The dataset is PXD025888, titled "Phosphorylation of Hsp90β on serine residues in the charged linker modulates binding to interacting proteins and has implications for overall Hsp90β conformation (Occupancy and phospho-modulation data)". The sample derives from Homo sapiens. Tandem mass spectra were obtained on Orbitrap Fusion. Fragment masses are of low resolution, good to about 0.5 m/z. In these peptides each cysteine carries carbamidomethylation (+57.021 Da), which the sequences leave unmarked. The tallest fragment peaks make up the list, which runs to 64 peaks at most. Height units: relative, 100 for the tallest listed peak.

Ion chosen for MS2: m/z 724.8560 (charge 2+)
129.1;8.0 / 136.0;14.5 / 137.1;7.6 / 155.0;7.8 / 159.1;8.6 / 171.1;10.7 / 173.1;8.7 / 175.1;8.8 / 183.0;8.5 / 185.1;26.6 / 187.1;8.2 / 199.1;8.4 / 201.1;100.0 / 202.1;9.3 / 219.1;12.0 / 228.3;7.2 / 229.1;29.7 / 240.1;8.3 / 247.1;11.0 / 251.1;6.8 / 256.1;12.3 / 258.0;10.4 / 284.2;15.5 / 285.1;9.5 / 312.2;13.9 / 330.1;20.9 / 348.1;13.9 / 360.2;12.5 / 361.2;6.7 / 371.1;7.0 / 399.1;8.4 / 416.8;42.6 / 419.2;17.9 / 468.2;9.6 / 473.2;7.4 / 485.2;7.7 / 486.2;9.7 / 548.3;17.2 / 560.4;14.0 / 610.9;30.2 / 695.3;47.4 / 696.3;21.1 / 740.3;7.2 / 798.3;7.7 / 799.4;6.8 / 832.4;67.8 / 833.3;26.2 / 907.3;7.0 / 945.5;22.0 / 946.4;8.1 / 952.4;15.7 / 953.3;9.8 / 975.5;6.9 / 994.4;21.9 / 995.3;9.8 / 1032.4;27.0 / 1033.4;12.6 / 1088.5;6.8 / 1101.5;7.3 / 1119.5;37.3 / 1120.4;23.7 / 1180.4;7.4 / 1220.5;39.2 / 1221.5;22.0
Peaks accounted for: 185.1: y1 | 348.1: y2 | 419.2: y3 | 548.3: y4 | 695.3: y5 | 832.4: y6 | 416.8: y6^2 | 945.5: y7 | 473.2: y7^2 | 1032.4: y8 | 1119.5: y9 | 560.4: y9^2 | 1220.5: y10 | 610.9: y10^2 | 229.1: b2 | 330.1: b3 | 312.2: b3-H2O | 399.1: b4-H2O | 486.2: b5-H2O | 201.1: a2 | 136.0: immonium Y | 696.3: y5 iso1 | 833.3: y6 iso1 | 946.4: y7 iso1 | 1033.4: y8 iso1 | 1120.4: y9 iso1 | 1221.5: y10 iso1
Proposed sequence: DITSSIHFEAYR(+10.01) (confidence 0.99)
Precursor error: +0.2 ppm
Bond coverage: 10 of 11
From protein: Septin-9 (SEPTIN9, Q9UHD8)
Residues whose order the peaks leave open: D1-I2